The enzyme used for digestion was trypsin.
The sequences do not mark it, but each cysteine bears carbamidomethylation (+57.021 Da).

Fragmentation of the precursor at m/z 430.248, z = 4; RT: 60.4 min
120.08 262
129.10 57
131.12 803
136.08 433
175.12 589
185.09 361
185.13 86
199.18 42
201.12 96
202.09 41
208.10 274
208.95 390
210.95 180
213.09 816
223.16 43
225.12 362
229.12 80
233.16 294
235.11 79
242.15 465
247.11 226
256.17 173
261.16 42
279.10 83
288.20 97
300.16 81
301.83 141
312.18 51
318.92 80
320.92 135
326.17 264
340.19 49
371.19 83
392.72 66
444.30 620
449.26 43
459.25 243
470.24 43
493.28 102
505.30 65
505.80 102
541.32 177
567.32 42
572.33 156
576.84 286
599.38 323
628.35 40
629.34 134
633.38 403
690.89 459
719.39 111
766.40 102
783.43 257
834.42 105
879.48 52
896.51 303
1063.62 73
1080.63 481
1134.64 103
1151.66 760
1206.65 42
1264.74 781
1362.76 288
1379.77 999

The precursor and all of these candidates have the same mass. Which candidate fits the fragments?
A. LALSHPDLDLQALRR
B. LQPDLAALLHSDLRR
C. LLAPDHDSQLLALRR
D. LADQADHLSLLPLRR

Choose B, LQPDLAALLHSDLRR. Matched b and y ions: 3 for A, 11 for B, 2 for C and 4 for D.

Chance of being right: 99%
Fragment matches: y1 (175.12), y3 (444.30), y6 (783.43), y7 (896.51), y8^2+ (505.30), y9 (1080.63), y10 (1151.66), y11 (1264.74), y12 (1379.77), b2 (242.15), b5 (567.32), y4-18 (541.32), y5-18 (628.35), y5-17 (629.34), y6-17 (766.40), y7-17 (879.48), y10-17 (1134.64), y12-17 (1362.76), b2-17 (225.12), internal-PD-28 (185.09), internal-LA (185.13), internal-DL-28 (201.12), internal-PD (213.09), internal-DL (229.12), internal-LAA (256.17), internal-DLA (300.16), internal-PDL (326.17), internal-DLAA (371.19)
Another precursor seems to contribute: EYYDFLFHR [z=3] - y2 (312.18), y3 (459.25), y4 (572.33), y5 (719.39), y6 (834.42)